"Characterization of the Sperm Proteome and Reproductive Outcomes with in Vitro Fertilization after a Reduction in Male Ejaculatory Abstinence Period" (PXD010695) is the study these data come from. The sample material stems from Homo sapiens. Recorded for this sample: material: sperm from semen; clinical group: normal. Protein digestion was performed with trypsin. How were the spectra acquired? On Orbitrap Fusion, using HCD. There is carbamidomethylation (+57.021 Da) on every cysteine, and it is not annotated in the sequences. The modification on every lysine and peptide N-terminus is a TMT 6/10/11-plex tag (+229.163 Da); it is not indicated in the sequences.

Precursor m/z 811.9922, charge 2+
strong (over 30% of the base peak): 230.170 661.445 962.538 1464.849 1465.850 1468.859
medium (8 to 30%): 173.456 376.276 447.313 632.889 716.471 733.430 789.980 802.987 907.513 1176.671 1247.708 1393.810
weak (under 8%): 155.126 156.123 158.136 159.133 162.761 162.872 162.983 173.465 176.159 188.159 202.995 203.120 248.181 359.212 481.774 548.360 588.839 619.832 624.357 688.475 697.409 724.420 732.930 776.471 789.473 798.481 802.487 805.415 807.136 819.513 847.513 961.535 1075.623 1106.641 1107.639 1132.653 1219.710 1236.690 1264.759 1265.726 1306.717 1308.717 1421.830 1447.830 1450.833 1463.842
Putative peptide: EKMDLTAK (prob. 99%)
Elemental formula: C63[13C]12H130N13[15N]3O20S; Theoretical neutral mass: 1621.9682 Da; Precursor error: +1.0 ppm; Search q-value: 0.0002; Organism: Homo sapiens; Neutral mass: 1621.970 Da; Order not shown by the fragments: none
Fragment ions: 230.170 [tag ion], 359.212 [b1], 376.276 [y1], 447.313 [y2], 481.774 [b4^2+], 548.360 [y3], 588.839 [b6^2+], 624.357 [b7^2+], 632.889 [y7^2+], 661.445 [y4], 688.475 [a2], 716.471 [b2], 776.471 [y5], 802.987 [precursor-H2O^2+], 819.513 [a3], 847.513 [b3], 907.513 [y6], 962.538 [b4], 1075.623 [b5], 1176.671 [b6], 1219.710 [a7], 1247.708 [b7]